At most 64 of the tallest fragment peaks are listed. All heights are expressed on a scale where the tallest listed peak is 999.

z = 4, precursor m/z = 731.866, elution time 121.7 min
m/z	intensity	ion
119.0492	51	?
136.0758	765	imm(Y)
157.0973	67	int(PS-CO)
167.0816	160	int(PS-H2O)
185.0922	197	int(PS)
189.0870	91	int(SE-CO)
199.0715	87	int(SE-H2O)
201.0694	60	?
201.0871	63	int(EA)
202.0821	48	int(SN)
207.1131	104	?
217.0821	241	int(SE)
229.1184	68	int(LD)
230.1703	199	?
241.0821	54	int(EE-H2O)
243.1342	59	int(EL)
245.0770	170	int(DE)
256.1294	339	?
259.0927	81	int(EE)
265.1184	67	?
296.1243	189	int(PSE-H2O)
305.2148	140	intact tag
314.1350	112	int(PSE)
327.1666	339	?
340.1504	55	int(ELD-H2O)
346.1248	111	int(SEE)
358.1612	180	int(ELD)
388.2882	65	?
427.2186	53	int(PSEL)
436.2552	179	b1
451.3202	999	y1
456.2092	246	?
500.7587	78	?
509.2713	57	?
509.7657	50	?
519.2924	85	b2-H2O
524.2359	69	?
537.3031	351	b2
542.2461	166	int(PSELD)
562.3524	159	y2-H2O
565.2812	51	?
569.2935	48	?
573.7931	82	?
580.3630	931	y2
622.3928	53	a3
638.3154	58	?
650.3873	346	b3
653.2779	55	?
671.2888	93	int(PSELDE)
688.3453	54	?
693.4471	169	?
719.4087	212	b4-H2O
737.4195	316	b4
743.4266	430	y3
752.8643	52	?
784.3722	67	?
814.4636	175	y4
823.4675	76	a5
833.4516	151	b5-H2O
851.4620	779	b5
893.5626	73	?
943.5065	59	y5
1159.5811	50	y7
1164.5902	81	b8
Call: (tmtpro)-MTLSNPSELDELMSEEAYEK(tmtpro) (confident)
Calculated mass: 2923.4328 Da | Bonds covered: 12 of 19 | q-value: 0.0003 | Source protein: Glycine cleavage system H protein, mitochondrial (GCSH, P23434) | Species: Homo sapiens

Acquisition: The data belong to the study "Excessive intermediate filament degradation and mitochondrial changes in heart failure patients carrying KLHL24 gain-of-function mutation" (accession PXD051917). The sample was taken from Homo sapiens. Cardiomyocytes were lysed in SDS, reduced, alkylated, digested with trypsin, labelled with TMTpro, pooled and split into 20 high-pH fractions. FFPE heart tissue was digested label-free. Both were run on nanoLC C18 with Orbitrap Exploris 480 DDA. Protease for the digest: trypsin. Mass spectrometer Orbitrap Exploris 480, fragmentation HCD.